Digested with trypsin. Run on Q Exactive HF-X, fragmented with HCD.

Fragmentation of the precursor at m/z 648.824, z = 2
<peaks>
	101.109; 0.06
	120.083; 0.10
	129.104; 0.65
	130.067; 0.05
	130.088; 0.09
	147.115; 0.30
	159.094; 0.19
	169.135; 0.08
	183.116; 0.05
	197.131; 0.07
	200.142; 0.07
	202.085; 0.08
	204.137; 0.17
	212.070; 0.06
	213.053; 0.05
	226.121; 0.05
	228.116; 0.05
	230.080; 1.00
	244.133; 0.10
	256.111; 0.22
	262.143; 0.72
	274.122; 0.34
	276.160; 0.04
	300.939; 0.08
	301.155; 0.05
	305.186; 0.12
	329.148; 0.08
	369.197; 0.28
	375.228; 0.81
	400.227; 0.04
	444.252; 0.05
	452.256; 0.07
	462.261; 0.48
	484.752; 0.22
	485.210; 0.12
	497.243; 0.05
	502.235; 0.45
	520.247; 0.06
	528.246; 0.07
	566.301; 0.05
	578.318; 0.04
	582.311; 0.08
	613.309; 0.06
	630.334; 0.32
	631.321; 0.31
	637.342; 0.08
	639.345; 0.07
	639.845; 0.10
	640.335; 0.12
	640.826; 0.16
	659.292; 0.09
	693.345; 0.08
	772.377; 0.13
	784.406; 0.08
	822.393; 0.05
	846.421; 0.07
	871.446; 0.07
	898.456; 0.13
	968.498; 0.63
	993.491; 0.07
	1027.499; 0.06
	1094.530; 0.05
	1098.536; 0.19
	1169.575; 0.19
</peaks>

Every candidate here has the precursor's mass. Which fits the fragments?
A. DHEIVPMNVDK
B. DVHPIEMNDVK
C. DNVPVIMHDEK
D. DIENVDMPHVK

Candidate C. b and y ions with a match: 3 for A, 2 for B, 10 for C and 1 for D.

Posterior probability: 0.99
Labelled peaks: {"y1": 147.12, "y2": 276.16, "y4": 528.25, "y5": 659.29, "y6": 772.38, "y7": 871.45, "y8": 968.50, "y8++": 484.75, "b2": 230.08, "b3": 329.15, "y1-H2O": 129.10, "y1-NH3": 130.09, "y10-H2O++": 582.31, "b2-H2O": 212.07, "b2-NH3": 213.05, "b9-H2O++": 502.24, "a2": 202.09, "a3": 301.16, "PVIMH internal": 578.32, "PVIMHD internal": 693.35, "imm K": 101.11}